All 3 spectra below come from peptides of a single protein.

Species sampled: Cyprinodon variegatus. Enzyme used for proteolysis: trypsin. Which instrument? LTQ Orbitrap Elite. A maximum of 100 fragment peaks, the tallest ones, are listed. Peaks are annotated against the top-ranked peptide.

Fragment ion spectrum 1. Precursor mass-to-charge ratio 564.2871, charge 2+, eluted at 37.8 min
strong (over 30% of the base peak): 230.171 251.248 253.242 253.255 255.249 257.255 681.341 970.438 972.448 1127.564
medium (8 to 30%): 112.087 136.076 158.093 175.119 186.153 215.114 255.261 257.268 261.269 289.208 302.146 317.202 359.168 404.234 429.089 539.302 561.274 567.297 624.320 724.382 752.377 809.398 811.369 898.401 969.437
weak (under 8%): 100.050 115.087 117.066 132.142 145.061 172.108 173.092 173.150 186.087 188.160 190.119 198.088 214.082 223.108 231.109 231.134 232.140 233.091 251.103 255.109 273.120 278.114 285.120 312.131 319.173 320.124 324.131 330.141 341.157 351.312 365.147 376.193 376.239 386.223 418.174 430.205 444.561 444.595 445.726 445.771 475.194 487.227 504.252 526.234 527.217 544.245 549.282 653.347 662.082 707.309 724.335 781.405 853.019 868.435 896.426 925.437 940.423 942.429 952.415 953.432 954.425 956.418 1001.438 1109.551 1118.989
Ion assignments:
175.119: y1+
232.140: y2+
319.173: y3+
376.193: y4+
504.252: y6+
561.274: y7+
724.335: y8+
811.369: y9+
317.202: b1+
404.234: b2+
567.297: b3+
624.320: b4+
681.341: b5+
752.377: b6+
809.398: b7+
896.426: b8+
158.093: y1-NH3+
215.114: y2-NH3+
302.146: y3-NH3+
359.168: y4-NH3+
430.205: y5-NH3+
487.227: y6-NH3+
544.245: y7-NH3+
707.309: y8-NH3+
386.223: b2-H2O+
549.282: b3-H2O+
289.208: a1+
376.239: a2+
539.302: a3+
653.347: a5+
724.382: a6+
781.405: a7+
868.435: a8+
1127.564: precursor+
186.087: GGA internal
273.120: GAGS internal
278.114: YGG internal
365.147: SYGG internal
112.087: imm(R-NH3)
136.076: imm(Y)
230.171: tag ion
Peptide: [+229.1629]-SSYGGAGSGR
Posterior probability: 99%

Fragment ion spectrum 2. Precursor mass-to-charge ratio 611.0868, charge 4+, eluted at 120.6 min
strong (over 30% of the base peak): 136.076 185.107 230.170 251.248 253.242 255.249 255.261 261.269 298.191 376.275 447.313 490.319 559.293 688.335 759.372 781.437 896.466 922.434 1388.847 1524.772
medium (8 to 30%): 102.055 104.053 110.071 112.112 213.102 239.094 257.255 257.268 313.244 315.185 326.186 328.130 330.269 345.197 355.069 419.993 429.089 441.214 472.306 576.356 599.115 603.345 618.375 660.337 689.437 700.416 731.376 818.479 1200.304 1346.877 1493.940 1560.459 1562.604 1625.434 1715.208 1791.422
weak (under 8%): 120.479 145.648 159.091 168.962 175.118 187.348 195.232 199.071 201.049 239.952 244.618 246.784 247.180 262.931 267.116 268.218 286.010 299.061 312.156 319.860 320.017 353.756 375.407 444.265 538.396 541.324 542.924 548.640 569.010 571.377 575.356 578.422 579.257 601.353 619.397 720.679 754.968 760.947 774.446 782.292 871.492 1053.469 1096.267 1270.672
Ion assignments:
376.275: y1+
447.313: y2+
576.356: y3+
689.437: y4+
818.479: y5+
1388.847: y8+
345.197: b1+
444.265: b2+
559.293: b3+
688.335: b4+
759.372: b5+
922.434: b6+
1053.469: b7+
1524.772: b9+
660.337: a4+
731.376: a5+
571.377: NK[+229.1629]V internal
603.345: MNK[+229.1629] internal
700.416: NK[+229.1629]VE internal
102.055: imm(E)
104.053: imm(M)
136.076: imm(Y)
230.170: tag ion
Peptide: [+229.1629]-DVDEAYMNK[+229.1629]VELEAK[+229.1629]
Posterior probability: 99%

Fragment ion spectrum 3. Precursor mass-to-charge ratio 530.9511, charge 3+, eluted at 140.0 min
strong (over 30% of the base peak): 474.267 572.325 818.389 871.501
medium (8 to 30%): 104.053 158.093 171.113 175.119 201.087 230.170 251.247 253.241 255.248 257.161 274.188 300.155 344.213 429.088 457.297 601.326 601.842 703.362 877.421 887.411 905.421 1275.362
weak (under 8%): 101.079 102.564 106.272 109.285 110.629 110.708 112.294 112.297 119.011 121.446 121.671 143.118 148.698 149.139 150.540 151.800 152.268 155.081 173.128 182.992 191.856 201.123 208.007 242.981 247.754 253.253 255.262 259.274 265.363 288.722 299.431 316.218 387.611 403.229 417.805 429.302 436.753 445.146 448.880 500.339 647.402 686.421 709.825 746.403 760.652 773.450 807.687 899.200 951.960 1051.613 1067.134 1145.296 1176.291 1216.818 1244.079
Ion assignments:
175.119: y1+
274.188: y2+
403.229: y3+
474.267: y4+
686.421: y6+
773.450: y7+
344.213: b1+
457.297: b2+
572.325: b3+
703.362: b4+
818.389: b5+
905.421: b6+
158.093: y1-NH3+
257.161: y2-NH3+
887.411: b6-H2O+
316.218: a1+
429.302: a2+
143.118: VA-CO internal
171.113: VA internal
173.128: SI-CO internal
201.087: AE internal
201.123: SI internal
300.155: VAE internal
104.053: imm(M)
230.170: tag ion
Peptide: [+229.1629]-NLDMDSIVAEVR
Posterior probability: 99%

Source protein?
Keratin 8 (A0A3Q2DAH1).

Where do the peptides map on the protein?
SSYGGAGSGR (40-49), DVDEAYMNKVELEAK (224-238), NLDMDSIVAEVR (278-289).

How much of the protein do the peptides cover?
Sequence coverage: 37/521 residues, 7%.